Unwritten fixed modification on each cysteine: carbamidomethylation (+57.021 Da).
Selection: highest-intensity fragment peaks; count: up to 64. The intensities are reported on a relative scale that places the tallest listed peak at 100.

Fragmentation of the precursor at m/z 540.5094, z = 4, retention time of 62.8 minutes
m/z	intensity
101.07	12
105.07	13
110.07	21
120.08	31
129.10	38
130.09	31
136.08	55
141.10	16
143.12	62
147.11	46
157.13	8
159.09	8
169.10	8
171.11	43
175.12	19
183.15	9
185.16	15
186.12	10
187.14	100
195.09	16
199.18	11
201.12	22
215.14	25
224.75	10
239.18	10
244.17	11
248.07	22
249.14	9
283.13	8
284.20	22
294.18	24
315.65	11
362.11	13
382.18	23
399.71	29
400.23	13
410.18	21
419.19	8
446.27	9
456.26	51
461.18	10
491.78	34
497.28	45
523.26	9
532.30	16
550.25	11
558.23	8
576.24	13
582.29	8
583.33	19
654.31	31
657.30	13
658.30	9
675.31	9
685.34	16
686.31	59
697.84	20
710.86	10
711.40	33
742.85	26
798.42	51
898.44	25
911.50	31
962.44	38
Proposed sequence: TLSCNVLGSAGHPM(ox)HGTEFK
Confidence: probable
Molecular formula: C91H143N27O30S2
Monoisotopic mass: 2157.9936 Da
Cleavages seen: 8 of 19
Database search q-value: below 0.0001
Precursor neutral mass: 2158.008 Da
Order not fixed by the main ion series: T1-L2, S3-N5, G8-G11, P13-E18
Fragment ions: 187.14 [a2], 686.31 [y13 2+], 147.11 [y1], 962.44 [y8], 129.10 [y1-H2O], 120.08 [immonium F], 654.31 [y13-CH4SO 2+], 130.09 [y1-NH3], 742.85 [y14 2+], 898.44 [y8-CH4SO], 215.14 [b2], 294.18 [y2], 110.07 [immonium H], 576.24 [b5], 362.11 [internal SCN], 657.30 [b6-H2O], 550.25 [y9 2+], 710.86 [y14-CH4SO 2+], 461.18 [internal SCNV], 675.31 [b6], 558.23 [b5-H2O]

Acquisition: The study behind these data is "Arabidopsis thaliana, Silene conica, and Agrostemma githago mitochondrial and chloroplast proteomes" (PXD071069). Sample conditions: organism: Arabidopsis thaliana; strain: Col-0; material: purified chloroplasts from rosette leaves; time: about 9 weeks after sowing; medium: potting mix, short day (10 h light); extract: PreOmics iST lysis, S-trap tryptic digest. Cleavage enzyme: trypsin. Acquisition: HCD on Q Exactive HF.